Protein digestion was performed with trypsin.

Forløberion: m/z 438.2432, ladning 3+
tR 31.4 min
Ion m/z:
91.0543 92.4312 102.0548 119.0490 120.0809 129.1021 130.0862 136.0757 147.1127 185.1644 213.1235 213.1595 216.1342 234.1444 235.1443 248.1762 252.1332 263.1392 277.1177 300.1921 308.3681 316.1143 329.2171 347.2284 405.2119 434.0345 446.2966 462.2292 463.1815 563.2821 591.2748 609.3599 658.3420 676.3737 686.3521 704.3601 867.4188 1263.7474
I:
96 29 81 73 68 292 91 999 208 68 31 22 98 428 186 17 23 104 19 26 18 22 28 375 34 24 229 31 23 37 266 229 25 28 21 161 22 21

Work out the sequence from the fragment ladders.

Since the precursor at m/z 438.2432 has charge 3+, its neutral mass is 1311.708 Da.

y series, C-terminal residue first, counted from water plus a proton (19.018):
y1 147.1127: +128.0949 = K
y2 234.1444: +87.0317 = S
y3 347.2284: +113.0840 = L/I
y4 446.2966: +99.0682 = V
y5 609.3599: +163.0633 = Y
From the end of the y ladder to the whole peptide (MH+): 703.36 = unidentified residues

Reading from the N-terminal end, the b series starts at a proton (1.007):
b? 405.2119: +404.2046 = unidentified residues
b? 462.2292: +57.0173 = G
b? 591.2748: +129.0456 = E
b? 704.3601: +113.0853 = L/I
b? 867.4188: +163.0587 = Y

Combined: (404.2046 Da)GELYVLSK. These steps give only the mass of each gap. L stands for leucine or isoleucine, which have the same mass.

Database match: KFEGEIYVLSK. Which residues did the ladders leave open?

Gap 404.2046 -> KFE (404.206)
Total: 1311.707 Da calculated, 1311.708 Da from the precursor.

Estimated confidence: very high, 99%
Peak identities:
147.11 → y1 +K
234.14 → y2 +S
347.23 → y3 +L
446.30 → y4 +V
609.36 → y5 +Y
405.21 → b3 +KFE
462.23 → b4 +G
591.27 → b5 +E
704.36 → b6 +I
867.42 → b7 +Y
129.10 → y1-18
130.09 → y1-17
216.13 → y2-18
329.22 → y3-18
686.35 → b6-18
248.18 → a2
563.28 → a5
185.16 → int(VL-28)
213.16 → int(VL)
235.14 → int(YV-28)
263.14 → int(YV)
277.12 → int(FE)
300.19 → int(VLS)
316.11 → int(EGE)
463.18 → int(FEGE)
102.05 → Imm-E
120.08 → Imm-F
136.08 → Imm-Y